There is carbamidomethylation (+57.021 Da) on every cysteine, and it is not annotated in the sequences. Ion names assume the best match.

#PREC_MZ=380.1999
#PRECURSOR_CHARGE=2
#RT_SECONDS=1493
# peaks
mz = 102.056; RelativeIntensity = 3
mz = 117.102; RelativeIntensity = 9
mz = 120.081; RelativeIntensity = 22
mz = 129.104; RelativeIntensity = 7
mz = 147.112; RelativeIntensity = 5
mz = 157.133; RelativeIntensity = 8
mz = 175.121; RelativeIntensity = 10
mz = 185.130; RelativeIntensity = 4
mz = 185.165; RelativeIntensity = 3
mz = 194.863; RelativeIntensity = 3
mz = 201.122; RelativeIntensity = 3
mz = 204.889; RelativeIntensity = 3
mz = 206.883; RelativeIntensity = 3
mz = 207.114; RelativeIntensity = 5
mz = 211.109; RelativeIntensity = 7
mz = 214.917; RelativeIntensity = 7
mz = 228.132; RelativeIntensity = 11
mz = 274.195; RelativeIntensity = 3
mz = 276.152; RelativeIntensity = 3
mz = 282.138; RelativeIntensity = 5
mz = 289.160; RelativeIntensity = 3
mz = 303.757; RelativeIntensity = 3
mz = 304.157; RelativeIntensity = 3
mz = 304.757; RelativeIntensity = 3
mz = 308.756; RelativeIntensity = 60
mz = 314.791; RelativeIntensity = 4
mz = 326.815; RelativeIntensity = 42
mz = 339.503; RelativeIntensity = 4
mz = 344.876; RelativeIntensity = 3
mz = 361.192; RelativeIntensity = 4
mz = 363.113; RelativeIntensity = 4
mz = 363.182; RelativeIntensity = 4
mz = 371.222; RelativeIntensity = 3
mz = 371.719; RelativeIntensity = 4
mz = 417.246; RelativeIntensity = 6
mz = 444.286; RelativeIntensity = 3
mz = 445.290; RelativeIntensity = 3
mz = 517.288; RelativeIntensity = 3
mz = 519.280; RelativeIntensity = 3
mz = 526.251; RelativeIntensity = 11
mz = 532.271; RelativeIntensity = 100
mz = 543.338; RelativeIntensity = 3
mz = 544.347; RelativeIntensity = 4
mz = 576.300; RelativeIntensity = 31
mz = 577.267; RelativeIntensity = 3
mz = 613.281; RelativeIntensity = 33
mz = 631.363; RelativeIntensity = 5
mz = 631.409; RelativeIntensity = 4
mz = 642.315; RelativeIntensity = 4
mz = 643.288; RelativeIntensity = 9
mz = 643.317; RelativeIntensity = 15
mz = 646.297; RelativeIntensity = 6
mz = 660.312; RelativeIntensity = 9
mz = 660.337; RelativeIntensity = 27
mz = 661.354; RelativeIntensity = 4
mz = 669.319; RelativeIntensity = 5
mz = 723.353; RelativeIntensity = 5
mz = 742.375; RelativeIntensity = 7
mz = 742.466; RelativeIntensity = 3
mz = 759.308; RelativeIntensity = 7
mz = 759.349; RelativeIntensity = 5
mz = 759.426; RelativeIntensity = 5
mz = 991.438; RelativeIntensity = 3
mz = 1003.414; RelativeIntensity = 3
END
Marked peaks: y1 +R = 175.121 | y2 +E = 304.157 | y3 +L = 417.246 | y4 +D = 532.271 | y6 +GA = 660.337 | b3 +VGA = 228.132 | y6-H2O = 642.315 | y6-NH3 = 643.317 | a2 = 129.104 | immonium E = 102.056
Likeliest peptide: VGADLER
Certainty: toss-up, 60%
Competing matches: VGALDER [long shot, 15%]
More than one peptide fits the precursor and some of the fragments.

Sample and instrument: The study covers Pan troglodytes and Pongo pygmaeus. Conditions of this sample: material: seminal plasma. Peptides were produced with trypsin as the protease. Instrument for these spectra: Orbitrap Fusion.